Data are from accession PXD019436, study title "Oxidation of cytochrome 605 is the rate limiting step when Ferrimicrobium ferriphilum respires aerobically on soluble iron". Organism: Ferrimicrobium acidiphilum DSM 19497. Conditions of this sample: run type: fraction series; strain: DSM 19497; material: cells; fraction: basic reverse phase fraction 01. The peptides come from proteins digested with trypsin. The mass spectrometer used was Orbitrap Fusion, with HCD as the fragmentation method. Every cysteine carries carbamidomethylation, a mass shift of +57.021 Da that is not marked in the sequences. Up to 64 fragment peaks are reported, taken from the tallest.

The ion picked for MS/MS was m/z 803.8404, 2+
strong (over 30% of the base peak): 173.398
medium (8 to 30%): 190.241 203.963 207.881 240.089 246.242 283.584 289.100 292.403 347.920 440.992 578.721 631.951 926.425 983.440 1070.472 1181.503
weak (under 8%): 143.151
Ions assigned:
926.43 → y8
983.44 → y9
1070.47 → y10
1181.50 → y11-NH3
Top candidate: TFCQSGPCTINNAH - 0.60